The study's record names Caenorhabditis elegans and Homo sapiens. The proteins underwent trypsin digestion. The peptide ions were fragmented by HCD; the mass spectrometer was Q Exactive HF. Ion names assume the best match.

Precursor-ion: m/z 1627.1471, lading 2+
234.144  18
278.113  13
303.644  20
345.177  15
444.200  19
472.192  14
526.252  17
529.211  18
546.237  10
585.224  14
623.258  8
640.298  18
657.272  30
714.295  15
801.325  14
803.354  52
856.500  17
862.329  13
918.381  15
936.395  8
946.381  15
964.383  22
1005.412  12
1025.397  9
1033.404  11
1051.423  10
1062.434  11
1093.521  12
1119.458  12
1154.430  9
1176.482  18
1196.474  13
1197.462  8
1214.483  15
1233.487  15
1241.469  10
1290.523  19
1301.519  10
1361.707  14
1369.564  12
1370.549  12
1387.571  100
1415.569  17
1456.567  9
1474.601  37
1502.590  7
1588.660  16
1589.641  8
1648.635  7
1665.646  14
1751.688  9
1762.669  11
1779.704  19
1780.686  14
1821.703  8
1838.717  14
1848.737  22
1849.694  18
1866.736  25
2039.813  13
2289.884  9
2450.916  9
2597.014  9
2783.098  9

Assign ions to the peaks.
y2+ = 234.144, y4+ = 526.252, y5+ = 640.298, y6+ = 803.354, y7+ = 918.381, y8+ = 1005.412, y9+ = 1062.434, y10+ = 1119.458, y11+ = 1176.482, y12+ = 1233.487, y13+ = 1290.523, y14+ = 1387.571, y15+ = 1474.601, y16+ = 1588.660, y17+ = 1751.688, y18+ = 1838.717, y20+ = 2039.813, y22+ = 2289.884, y25+ = 2597.014, b4+ = 472.192, b5+ = 529.211, b6+ = 657.272, b7+ = 714.295, b8+ = 801.325, b9+ = 964.383, b10+ = 1051.423, b11+ = 1214.483, b12+ = 1301.519, b13+ = 1415.569, b14+ = 1502.590, b15+ = 1665.646, b16+ = 1779.704, b17+ = 1866.736, b25+ = 2450.916, y3-H2O+ = 345.177, y5-NH3+ = 623.258, y14-H2O+ = 1369.564, y14-NH3+ = 1370.549, y18-NH3+ = 1821.703, y30-H2O++ = 1589.641, b9-H2O+ = 946.381, b10-H2O+ = 1033.404, b11-H2O+ = 1196.474, b11-NH3+ = 1197.462, b15-NH3+ = 1648.635, b16-NH3+ = 1762.669, b17-H2O+ = 1848.737, b17-NH3+ = 1849.694, a4+ = 444.200, a9+ = 936.395, int YN = 278.113

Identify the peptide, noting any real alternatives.
GYNHGQGSYSYSNSYNSPGGGGGSDYNYESK
How sure: confident

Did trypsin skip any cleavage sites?
The peptide contains none.

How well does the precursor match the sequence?
Against the calculated m/z of 1627.1537, the error is -4.1 ppm.

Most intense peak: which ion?
The peak at m/z 1387.571 is assigned to y14+, which represents the last 14 residues (PGGGGGSDYNYESK), charge 1+.